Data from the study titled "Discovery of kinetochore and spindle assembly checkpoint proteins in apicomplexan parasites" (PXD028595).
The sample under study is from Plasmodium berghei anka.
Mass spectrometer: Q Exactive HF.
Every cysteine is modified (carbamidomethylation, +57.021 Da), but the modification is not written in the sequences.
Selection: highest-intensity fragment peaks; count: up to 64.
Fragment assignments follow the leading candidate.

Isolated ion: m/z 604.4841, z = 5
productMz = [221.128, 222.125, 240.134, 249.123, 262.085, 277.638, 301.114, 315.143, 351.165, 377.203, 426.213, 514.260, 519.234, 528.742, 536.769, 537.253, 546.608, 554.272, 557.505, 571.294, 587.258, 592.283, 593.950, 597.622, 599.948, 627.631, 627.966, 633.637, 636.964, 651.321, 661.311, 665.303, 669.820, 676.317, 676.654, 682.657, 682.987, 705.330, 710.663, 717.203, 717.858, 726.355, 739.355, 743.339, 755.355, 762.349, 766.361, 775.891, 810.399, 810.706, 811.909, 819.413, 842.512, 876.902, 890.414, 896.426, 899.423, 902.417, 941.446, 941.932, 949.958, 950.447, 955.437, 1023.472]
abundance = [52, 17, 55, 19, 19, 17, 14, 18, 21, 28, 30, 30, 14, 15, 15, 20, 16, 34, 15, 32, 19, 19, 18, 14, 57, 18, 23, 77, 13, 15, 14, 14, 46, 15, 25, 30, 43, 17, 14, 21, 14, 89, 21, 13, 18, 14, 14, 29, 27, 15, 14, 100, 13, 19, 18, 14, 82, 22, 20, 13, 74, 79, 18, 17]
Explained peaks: 377.203 -> y3 +TEK, 514.260 -> y4 +H, 651.321 -> y5 +H, 902.417 -> y7 +HN, 536.769 -> y9++ +GL, 669.820 -> y11++ +HE, 726.355 -> y12++ +L, 775.891 -> y13++ +V, 819.413 -> y14++ +S, 546.608 -> y14+++, 899.423 -> y15++ +C, 599.948 -> y15+++, 949.958 -> y16++ +T, 633.637 -> y16+++, 1023.472 -> y17++ +F, 682.657 -> y17+++, 249.123 -> y4-NH3++, 592.283 -> y10-H2O++, 661.311 -> y11-NH3++, 717.858 -> y12-NH3++, 810.399 -> y14-H2O++, 890.414 -> y15-H2O++, 941.446 -> y16-NH3++, 240.134 -> b2-H2O, 426.213 -> b3-H2O, 554.272 -> b4-H2O, 277.638 -> b4-H2O++, 739.355 -> b6-H2O, 955.437 -> b8-H2O, 755.355 -> parent++++, 262.085 -> int. TC, 301.114 -> int. QGN[Deamidated], 315.143 -> int. WQ, 571.294 -> int. KWQQ, 682.987 -> y17+++ 13C, 941.932 -> y16-NH3++ 13C, 950.447 -> y16++ 13C
First choice: EKWQQGN[Deamidated]TFTCSVLHEGLHNHHTEK
P(correct): 55%
Next best: EKWQQ[Deamidated]GNTFTCSVLHEGLHNHHTEK [35%]; EKWQ[Deamidated]QGNTFTCSVLHEGLHNHHTEK [5%]
Measured neutral mass: 3017.384 Da